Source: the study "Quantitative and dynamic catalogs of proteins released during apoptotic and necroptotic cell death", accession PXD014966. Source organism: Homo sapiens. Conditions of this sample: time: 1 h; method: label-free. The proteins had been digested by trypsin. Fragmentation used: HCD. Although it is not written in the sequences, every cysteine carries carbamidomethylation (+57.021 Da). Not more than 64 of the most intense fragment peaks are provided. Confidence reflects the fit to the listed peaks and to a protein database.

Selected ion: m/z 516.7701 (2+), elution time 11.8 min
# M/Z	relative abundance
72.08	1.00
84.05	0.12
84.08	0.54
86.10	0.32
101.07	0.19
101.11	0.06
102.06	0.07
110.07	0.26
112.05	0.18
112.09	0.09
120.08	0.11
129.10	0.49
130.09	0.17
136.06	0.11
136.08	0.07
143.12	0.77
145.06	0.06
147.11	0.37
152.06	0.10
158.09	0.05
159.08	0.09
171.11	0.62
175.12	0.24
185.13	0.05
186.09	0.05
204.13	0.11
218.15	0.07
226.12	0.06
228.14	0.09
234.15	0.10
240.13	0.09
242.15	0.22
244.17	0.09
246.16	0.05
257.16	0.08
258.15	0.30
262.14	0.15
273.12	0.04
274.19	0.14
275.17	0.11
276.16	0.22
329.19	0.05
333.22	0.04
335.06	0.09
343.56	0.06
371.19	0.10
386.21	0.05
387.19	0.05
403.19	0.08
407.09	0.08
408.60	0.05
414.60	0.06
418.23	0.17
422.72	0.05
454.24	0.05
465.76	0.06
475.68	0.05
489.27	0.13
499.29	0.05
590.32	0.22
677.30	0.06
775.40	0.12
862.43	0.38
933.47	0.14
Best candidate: VASGQTAGVDK
Chance of being right: 99%
Mods: none
Theoretical neutral mass: 1031.5247 Da
Share of listed intensity explained: 63%
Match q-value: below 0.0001
Precursor neutral mass: 1031.526 Da
Order not fixed by the main ion series: G4-Q5, G8-V9
Assigned peaks: y1+ (147.11); y2+ (262.14); y4+ (418.23); y5+ (489.27); y6+ (590.32); y8+ (775.40); y9+ (862.43); y10+ (933.47); b2+ (171.11); b3+ (258.15); y1-H2O+ (129.10); y1-NH3+ (130.09); y9-H2O++ (422.72); b3-H2O+ (240.13); a2+ (143.12); SG internal (145.06); GQ-CO internal (158.09); AS internal (159.08); GQ internal (186.09); AGV internal (228.14); SGQ internal (273.12); TAGV internal (329.19); V immonium (72.08); Q-NH3 immonium (84.05); K-NH3 immonium (84.08); Q immonium (101.07); K immonium (101.11)